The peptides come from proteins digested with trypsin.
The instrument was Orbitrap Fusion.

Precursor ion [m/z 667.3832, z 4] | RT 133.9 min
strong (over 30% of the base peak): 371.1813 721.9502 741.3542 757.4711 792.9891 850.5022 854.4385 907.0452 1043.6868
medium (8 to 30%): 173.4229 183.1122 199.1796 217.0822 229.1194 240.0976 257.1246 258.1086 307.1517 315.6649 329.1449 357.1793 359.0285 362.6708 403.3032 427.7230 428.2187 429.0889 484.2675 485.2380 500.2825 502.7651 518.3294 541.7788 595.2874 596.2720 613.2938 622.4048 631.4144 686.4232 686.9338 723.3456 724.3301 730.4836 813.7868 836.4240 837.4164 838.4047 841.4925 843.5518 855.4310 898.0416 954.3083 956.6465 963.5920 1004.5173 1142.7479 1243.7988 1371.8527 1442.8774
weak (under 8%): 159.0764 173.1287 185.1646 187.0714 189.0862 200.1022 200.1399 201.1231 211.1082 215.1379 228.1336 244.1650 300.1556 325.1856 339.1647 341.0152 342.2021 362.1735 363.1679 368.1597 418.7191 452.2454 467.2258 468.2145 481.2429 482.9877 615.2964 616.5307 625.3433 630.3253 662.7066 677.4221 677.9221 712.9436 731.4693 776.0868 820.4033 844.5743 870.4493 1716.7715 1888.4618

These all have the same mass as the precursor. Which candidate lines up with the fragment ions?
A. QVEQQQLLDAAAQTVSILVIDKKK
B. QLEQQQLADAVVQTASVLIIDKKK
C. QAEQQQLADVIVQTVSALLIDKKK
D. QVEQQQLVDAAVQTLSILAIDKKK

Candidate A: QVEQQQLLDAAAQTVSILVIDKKK.

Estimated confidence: very strong
Annotated peaks:
ion	m/z
y3 +KKK	403.3032
y4 +D	518.3294
y5 +I	631.4144
y6 +V	730.4836
y6+++	244.1650
y8 +IL	956.6465
y9 +S	1043.6868
y10 +V	1142.7479
y11 +T	1243.7988
y11++	622.4048
y12 +Q	1371.8527
y12++	686.4232
y13 +A	1442.8774
y13++	721.9502
y14++ +A	757.4711
y15++ +A	792.9891
y16++ +D	850.5022
y17++ +L	907.0452
y18++ +L	963.5920
b2 +QV	228.1336
b3 +E	357.1793
b4 +Q	485.2380
b5 +Q	613.2938
b6 +Q	741.3542
b7 +L	854.4385
y12-H2O++	677.4221
y12-NH3++	677.9221
y13-H2O++	712.9436
y16-H2O++	841.4925
y17-H2O++	898.0416
b2-NH3	211.1082
b3-H2O	339.1647
b4-H2O	467.2258
b4-NH3	468.2145
b5-H2O	595.2874
b5-NH3	596.2720
b6-H2O	723.3456
b6-NH3	724.3301
b7-H2O	836.4240
b7-NH3	837.4164
a2	200.1399
int DA-CO	159.0764
int TV-CO	173.1287
int TV-H2O	183.1122
int DA	187.0714
int AQ	200.1022
int TV	201.1231
int VE	229.1194
int EQ-H2O	240.0976
int QQ	257.1246
int EQ	258.1086
int LDA	300.1556
int DAAA	329.1449
int LLD	342.2021